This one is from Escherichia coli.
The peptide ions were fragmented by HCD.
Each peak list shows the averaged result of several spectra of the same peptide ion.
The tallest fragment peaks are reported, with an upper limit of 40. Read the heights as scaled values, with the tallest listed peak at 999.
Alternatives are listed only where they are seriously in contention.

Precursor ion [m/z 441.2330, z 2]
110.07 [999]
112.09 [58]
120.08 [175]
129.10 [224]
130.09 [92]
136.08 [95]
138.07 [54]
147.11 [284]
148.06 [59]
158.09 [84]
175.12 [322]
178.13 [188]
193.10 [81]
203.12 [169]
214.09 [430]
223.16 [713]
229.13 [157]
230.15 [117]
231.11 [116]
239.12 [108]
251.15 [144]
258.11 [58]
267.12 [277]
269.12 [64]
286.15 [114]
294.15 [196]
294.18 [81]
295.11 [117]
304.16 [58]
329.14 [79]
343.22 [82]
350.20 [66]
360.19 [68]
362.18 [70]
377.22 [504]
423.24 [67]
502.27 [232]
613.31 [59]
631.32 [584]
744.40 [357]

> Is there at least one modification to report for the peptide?
None.

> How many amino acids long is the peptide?
8 amino acid residues.

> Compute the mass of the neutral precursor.
First m/z − 1.00728, then × 2: 880.451 Da.

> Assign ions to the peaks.
175.12 y1, 502.27 y5, 631.32 y6, 744.40 y7, 251.15 b2, 158.09 y1-NH3, 286.15 y2-NH3, 613.31 y6-H2O, 362.18 b3-H2O, 223.16 a2, 258.11 int(EGA), 110.07 imm. H, 112.09 imm. R-NH3

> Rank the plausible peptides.
1. HIEGAAQR, very strong, 99%

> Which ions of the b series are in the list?
b2.